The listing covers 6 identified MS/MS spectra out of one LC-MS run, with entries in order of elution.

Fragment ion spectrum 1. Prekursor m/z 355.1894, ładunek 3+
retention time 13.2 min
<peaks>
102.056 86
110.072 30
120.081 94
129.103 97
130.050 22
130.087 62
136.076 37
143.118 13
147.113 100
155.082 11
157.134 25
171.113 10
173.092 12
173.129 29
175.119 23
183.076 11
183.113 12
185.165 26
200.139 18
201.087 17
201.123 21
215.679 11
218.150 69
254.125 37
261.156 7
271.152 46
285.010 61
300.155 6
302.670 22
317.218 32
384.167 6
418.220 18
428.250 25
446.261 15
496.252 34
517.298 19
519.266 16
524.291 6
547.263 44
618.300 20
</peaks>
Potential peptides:
  NRFEAEVAK, confident, 99%
Peak identities:
mz,ion
102.056,Imm-E
120.081,Imm-F
129.103,y1-H2O
130.087,y1-NH3
143.118,internal VA-CO
147.113,y1
171.113,internal VA
173.092,internal EA-CO
183.076,internal EA-H2O
200.139,y2-H2O
201.087,internal EA
201.123,y2-NH3
218.150,y2
254.125,b2-NH3
271.152,b2
300.155,internal AEV
317.218,y3
418.220,b3
428.250,y4-H2O
446.261,y4
517.298,y5
519.266,a4
547.263,b4
618.300,b5

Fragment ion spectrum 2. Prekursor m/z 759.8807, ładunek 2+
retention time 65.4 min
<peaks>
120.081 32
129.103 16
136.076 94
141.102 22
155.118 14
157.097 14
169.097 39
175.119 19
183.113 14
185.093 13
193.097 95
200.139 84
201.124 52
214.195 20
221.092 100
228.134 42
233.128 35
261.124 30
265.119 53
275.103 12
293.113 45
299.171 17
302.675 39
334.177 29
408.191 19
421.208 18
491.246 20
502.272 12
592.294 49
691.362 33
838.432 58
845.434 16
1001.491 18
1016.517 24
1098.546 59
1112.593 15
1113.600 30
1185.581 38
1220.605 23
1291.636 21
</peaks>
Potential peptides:
  GYISPYFVTNTEK, confident, 99%
Peak identities:
mz,ion
120.081,Imm-F
129.103,y1-H2O
136.076,Imm-Y
157.097,internal SP-CO
183.113,internal IS-H2O
185.093,internal SP
193.097,a2
201.124,internal IS
221.092,b2
233.128,internal PY-CO
261.124,internal PY
334.177,b3
408.191,internal PYF
421.208,b4
491.246,y4
592.294,y5
691.362,y6
838.432,y7
1001.491,y8
1098.546,y9
1185.581,y10

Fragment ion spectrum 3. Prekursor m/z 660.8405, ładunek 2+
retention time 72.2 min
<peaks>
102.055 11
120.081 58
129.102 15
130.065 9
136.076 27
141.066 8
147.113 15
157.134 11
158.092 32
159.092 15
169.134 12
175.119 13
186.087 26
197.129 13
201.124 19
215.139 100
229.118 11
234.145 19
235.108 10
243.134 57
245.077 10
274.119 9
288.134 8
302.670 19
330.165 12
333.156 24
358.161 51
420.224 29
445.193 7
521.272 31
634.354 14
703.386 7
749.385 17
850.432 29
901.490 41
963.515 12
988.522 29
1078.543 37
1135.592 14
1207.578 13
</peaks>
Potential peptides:
  NAFSPTATLGWR, fairly confident, 90%
Peak identities:
mz,ion
120.081,Imm-F
158.092,a2
159.092,Imm-W
175.119,y1
186.087,b2
333.156,b3
703.386,y6
901.490,y8
988.522,y9
1135.592,y10

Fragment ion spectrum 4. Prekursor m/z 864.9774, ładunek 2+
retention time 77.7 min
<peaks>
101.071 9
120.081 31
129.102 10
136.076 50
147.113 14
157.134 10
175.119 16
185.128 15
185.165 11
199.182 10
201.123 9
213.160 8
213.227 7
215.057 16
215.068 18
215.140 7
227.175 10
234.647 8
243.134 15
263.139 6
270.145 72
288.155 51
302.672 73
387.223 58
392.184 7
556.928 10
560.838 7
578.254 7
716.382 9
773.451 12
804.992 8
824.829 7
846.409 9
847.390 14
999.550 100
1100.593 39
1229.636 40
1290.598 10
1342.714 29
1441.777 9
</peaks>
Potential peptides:
  STVVIETPEGVEVLTR, fairly confident, 90%
Peak identities:
mz,ion
175.119,y1
185.165,internal VI-CO
201.123,internal TV
213.160,internal VI
215.140,internal LT
243.134,internal IE
270.145,b3-H2O
288.155,b3
387.223,b4
773.451,y7
999.550,y9
1100.593,y10
1229.636,y11
1342.714,y12
1441.777,y13

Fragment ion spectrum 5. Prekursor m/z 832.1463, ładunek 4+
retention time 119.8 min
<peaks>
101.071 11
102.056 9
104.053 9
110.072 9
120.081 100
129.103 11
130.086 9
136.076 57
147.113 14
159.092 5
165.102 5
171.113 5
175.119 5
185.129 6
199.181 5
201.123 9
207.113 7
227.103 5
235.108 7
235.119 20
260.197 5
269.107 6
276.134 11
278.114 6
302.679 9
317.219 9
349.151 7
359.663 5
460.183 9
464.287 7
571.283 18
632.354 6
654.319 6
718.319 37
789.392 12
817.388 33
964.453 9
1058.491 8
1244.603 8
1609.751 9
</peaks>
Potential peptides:
  DRDIAM(+15.99)VFQNYALYPHMSVYDNMAFGLK, fairly confident, 90%
Peak identities:
mz,ion
101.071,Imm-Q
104.053,Imm-M
110.072,Imm-H
120.081,Imm-F
129.103,y1-H2O
130.086,y1-NH3
136.076,Imm-Y
147.113,y1
171.113,internal GL
185.129,internal IA
207.113,internal YA-CO
235.108,internal YA
235.119,internal PH
260.197,y2
269.107,internal HM
276.134,internal FQ
278.114,internal NY
317.219,y3
349.151,internal NYA
359.663,b6(2+)
464.287,y4
571.283,b5
654.319,b6-CH4SO
718.319,b6
789.392,a7
817.388,b7
964.453,b8
1058.491,y9
1244.603,y11
1609.751,y14

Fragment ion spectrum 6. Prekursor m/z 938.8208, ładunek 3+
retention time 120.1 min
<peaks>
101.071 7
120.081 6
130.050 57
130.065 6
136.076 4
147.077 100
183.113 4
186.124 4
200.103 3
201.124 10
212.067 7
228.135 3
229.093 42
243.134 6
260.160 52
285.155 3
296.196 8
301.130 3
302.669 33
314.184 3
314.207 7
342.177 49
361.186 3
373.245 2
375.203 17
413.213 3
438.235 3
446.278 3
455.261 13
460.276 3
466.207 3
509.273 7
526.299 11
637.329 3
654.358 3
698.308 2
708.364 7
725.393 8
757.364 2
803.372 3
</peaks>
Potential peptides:
  NNILAQAGQSM(+15.99)LAQANQSTQGVLSLLQ, fairly confident, 90%
Peak identities:
mz,ion
101.071,Imm-Q
130.050,y1-NH3
147.077,y1
183.113,internal LS-H2O
200.103,internal AQ
201.124,internal LS
212.067,b2-NH3
228.135,internal NI
229.093,b2
243.134,y2-NH3
260.160,y2
285.155,internal QGV
296.196,internal LSL-H2O
314.184,a3
314.207,internal LSL
342.177,b3
373.245,y3
438.235,b4-NH3
455.261,b4
460.276,y4
509.273,b5-NH3
526.299,b5
637.329,b6-NH3
654.358,b6
708.364,b7-NH3
725.393,b7

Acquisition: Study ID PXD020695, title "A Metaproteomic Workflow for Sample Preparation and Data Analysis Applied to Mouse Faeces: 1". Experimental condition: organism: mouse gut metagenome; material: faeces. Enzymatic digestion was performed using trypsin. Tandem mass spectra were obtained on Q Exactive HF by means of HCD fragmentation.